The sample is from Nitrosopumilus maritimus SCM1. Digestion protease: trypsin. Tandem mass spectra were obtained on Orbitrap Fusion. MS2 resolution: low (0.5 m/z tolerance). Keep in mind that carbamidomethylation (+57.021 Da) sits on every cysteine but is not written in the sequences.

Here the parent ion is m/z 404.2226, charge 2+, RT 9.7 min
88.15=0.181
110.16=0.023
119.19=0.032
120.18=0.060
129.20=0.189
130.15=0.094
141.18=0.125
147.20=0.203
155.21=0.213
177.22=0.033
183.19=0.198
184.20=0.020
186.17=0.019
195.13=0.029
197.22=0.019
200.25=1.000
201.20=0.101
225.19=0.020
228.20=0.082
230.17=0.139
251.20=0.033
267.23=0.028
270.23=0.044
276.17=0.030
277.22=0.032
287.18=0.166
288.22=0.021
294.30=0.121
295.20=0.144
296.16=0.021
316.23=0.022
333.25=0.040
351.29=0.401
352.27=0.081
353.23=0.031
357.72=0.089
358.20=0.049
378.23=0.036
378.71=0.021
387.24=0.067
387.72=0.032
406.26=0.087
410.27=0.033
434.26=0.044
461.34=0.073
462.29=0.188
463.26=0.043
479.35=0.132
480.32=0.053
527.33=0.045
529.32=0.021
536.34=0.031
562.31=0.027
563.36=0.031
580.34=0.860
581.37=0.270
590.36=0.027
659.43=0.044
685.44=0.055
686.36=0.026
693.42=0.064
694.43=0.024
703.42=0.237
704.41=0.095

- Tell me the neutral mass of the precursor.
  The expression (m/z − 1.00728) × 2 evaluates to 806.431 Da.

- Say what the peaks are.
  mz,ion
147.20,y_1
294.30,y_2
351.29,y_3
479.35,y_4
580.34,y_5
693.42,y_6
228.20,b_2
129.20,y_1-H2O
277.22,y_2-NH3
333.25,y_3-H2O
461.34,y_4-H2O
462.29,y_4-NH3
562.31,y_5-H2O
563.36,y_5-NH3
200.25,a_2
120.18,imm. F
352.27,y_3 M+1
463.26,y_4-NH3 M+1
480.32,y_4 M+1
581.37,y_5 M+1
694.43,y_6 M+1

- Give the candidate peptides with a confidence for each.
  NITQGFK - 99%